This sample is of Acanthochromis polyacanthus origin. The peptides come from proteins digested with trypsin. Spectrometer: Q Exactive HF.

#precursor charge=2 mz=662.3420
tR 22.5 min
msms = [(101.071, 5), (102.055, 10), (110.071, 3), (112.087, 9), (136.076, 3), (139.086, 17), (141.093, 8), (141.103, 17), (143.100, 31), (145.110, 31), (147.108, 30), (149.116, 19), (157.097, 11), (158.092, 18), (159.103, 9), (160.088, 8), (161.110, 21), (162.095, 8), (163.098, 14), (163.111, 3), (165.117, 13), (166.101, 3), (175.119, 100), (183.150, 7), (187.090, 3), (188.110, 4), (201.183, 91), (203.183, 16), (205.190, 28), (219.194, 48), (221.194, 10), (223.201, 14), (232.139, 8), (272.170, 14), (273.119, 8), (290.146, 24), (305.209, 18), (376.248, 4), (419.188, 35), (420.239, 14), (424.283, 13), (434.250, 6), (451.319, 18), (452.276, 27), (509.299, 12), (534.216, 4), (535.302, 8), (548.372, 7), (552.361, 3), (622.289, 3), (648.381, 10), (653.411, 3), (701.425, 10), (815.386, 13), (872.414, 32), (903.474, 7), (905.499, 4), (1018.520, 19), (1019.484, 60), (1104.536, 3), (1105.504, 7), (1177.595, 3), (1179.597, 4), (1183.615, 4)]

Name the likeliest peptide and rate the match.
(+304.21)-FGPLADEDR [very strong, 99%]

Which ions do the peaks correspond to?
y1+	175.119
y2+	290.146
y3+	419.188
y4+	534.216
y7+	815.386
y8+	872.414
b1+	452.276
b2+	509.299
b6+	905.499
y1-NH3+	158.092
y2-NH3+	273.119
b4-H2O+	701.425
a1+	424.283
E immonium	102.055
R-NH3 immonium	112.087

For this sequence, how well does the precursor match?
The theoretical m/z is 662.3459, which gives an error of -6.0 ppm.